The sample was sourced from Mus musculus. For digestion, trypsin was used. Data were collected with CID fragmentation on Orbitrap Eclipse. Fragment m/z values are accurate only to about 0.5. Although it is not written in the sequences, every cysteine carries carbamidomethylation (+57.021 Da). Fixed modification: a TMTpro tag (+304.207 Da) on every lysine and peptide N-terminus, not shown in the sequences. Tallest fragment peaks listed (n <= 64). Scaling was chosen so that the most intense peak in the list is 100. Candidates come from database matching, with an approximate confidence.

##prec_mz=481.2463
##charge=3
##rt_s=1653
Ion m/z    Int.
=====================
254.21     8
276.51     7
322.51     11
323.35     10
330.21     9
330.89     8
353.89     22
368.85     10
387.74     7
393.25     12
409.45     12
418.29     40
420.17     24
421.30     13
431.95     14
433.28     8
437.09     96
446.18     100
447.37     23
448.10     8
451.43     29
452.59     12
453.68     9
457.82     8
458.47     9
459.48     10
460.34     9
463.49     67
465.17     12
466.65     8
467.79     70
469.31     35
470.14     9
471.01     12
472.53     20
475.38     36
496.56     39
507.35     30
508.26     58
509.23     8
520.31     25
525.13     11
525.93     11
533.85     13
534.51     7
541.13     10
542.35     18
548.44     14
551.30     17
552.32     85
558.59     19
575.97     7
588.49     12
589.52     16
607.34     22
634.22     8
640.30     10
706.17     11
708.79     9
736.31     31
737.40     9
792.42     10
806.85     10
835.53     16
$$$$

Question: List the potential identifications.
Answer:
- SQGEEVDFAR (confidence 0.99)

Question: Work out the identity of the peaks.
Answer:
mz,ion
393.25,y3
508.26,y4
607.34,y5
736.31,y6
368.85,y6²⁺
433.28,y7²⁺
525.93,y9²⁺
520.31,b2
418.29,b5²⁺
467.79,b6²⁺
475.38,prec-H2O³⁺
509.23,y4 isotope
737.40,y6 isotope

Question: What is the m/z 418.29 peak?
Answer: The ion at m/z 418.29 is b5²⁺, corresponding to the first 5 residues (SQGEE), charge 2+.